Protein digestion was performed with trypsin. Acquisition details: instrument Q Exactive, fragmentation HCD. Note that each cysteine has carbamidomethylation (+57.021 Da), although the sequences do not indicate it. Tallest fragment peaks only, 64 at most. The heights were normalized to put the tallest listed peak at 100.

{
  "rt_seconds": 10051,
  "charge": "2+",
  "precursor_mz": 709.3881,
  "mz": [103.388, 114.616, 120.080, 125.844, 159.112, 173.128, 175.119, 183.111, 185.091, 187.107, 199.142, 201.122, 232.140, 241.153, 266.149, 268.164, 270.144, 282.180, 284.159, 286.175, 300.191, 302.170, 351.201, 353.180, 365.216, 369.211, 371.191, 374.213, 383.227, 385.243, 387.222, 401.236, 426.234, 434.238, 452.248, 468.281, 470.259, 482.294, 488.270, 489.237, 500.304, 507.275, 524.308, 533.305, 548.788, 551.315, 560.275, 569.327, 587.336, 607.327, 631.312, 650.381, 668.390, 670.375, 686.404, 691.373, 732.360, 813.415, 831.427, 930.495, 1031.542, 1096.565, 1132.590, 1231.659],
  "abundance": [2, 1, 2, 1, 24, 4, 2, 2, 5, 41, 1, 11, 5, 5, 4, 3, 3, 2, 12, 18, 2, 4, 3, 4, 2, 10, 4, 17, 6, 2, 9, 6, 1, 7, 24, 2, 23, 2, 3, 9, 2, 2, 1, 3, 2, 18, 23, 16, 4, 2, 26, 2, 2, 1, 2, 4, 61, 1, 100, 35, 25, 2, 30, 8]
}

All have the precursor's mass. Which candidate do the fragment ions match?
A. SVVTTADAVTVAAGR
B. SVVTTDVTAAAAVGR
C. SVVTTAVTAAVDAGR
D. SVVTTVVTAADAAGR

The answer is D.

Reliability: 99%
Fragment assignments:
| m/z | ion |
|---|---|
| 175.119 | y1 |
| 232.140 | y2 |
| 374.213 | y4 |
| 489.237 | y5 |
| 560.275 | y6 |
| 631.312 | y7 |
| 732.360 | y8 |
| 831.427 | y9 |
| 930.495 | y10 |
| 1031.542 | y11 |
| 1132.590 | y12 |
| 1231.659 | y13 |
| 187.107 | b2 |
| 286.175 | b3 |
| 387.222 | b4 |
| 488.270 | b5 |
| 587.336 | b6 |
| 686.404 | b7 |
| 813.415 | y9-18 |
| 507.275 | y11-18^2 |
| 607.327 | y13-18^2 |
| 268.164 | b3-18 |
| 369.211 | b4-18 |
| 470.259 | b5-18 |
| 569.327 | b6-18 |
| 668.390 | b7-18 |
| 159.112 | a2 |
| 173.128 | int(VT-28) |
| 183.111 | int(VT-18) |
| 199.142 | int(VV) |
| 201.122 | int(VT) |
| 282.180 | int(VVT-18) |
| 284.159 | int(VTT-18) |
| 300.191 | int(VVT) |
| 302.170 | int(VTT) |
| 401.236 | int(VVTT) |